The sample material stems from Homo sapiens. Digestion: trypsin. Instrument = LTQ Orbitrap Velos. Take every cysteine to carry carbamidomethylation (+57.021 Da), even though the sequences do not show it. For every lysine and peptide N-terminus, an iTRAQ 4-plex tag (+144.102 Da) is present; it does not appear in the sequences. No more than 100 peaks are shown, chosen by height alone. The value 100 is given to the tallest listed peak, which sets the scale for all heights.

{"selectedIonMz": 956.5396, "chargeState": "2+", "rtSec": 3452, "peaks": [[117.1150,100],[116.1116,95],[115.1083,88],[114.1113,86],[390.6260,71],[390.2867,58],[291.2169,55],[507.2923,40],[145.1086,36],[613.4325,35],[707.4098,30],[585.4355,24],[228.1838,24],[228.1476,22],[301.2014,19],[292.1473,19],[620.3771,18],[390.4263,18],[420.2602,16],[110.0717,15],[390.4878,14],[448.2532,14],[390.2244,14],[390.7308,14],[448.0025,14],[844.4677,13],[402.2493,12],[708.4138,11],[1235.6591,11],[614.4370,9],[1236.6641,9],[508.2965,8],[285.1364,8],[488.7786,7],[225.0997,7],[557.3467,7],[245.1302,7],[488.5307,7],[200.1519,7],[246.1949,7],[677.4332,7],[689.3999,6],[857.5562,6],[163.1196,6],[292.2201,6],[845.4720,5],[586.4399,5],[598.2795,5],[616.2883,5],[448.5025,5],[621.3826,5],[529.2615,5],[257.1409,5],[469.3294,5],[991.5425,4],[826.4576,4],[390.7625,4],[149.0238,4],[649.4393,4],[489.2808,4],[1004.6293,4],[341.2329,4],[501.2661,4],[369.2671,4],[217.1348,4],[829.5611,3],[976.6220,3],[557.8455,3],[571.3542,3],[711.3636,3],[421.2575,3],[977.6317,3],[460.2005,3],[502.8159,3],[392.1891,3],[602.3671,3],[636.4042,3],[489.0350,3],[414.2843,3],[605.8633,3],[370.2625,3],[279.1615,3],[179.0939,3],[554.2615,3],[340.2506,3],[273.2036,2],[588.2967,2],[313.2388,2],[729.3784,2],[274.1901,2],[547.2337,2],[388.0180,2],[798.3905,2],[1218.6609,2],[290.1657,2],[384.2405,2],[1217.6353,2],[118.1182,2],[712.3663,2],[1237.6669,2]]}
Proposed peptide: M(ox)IKPFFHSLSEK
Conf.: 0.99
Runners-up: n/a
Modifications: oxidation on M1 | Formula: C81[13C]9H142N19[15N]3O21S | Share of listed intensity explained: 62% | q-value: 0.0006 | Source protein: Thioredoxin (TXN, P10599) | Location: 37-48 | Protein's organism: Homo sapiens
Peak assignments: 291.22 is y1; 420.26 is y2; 507.29 is y3; 620.38 is y4; 707.41 is y5; 844.47 is y6; 991.54 is y7; 1235.66 is y9; 292.15 is b1; 677.43 is b3; 273.20 is y1-H2O; 274.19 is y1-NH3; 402.25 is y2-H2O; 489.28 is y3-H2O; 602.37 is y4-H2O; 689.40 is y5-H2O; 826.46 is y6-H2O; 1217.64 is y9-H2O; 341.23 is b2-CH4SO; 613.43 is b3-CH4SO; 857.56 is b5-CH4SO; 1004.63 is b6-CH4SO; 649.44 is a3; 529.26 is int. PFFH; 616.29 is int. PFFHS; 729.38 is int. PFFHSL; 110.07 is immonium H; 145.11 is cleaved tag; 114.11 is reporter; 115.11 is reporter; 116.11 is reporter; 117.12 is reporter; 118.12 is reporter iso1; 292.22 is y1 iso1; 508.30 is y3 iso1; 614.44 is b3-CH4SO iso1; 621.38 is y4 iso1; 708.41 is y5 iso1; 845.47 is y6 iso1; 1236.66 is y9 iso1; 1237.67 is y9 iso2